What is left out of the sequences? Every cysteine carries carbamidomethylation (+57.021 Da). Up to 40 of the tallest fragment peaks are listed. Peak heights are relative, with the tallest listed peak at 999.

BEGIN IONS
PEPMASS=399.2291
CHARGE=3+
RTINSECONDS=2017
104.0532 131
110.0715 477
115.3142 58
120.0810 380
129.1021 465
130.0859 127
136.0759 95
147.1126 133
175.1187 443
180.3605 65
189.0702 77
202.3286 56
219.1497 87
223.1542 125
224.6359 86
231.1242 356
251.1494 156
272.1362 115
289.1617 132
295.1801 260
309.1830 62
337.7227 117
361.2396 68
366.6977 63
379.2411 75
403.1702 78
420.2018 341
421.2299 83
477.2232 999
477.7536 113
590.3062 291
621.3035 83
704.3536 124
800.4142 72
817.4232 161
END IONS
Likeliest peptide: LKHLNLGMNR (almost certain, 99%)
Modifications: none; Formula: C51H90N18O13S; Precursor mass error: -0.1 ppm; Intensity explained: 56%; Cleavages seen: 8 of 9; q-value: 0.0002; Species: Homo sapiens; Residues the ladder does not order: L1-K2
Annotated peaks: immonium M at 104.05, immonium H at 110.07, y1 at 175.12, internal GM at 189.07, internal HL-CO at 223.15, internal HL at 251.15, y2-NH3 at 272.14, y2 at 289.16, b3 at 379.24, y3 at 420.20, y4 at 477.22, y8(2+) at 477.75, y5 at 590.31, y6 at 704.35, y7-NH3 at 800.41

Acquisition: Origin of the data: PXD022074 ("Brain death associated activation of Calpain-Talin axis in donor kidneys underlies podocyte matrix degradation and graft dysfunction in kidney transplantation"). Organism(s): Homo sapiens. Recorded for this sample: run type: fraction series; material: kidney cortex biopsy, pooled; fraction: gel slice 17. The proteins had been digested by trypsin. Mass spectrometer used: Q Exactive HF.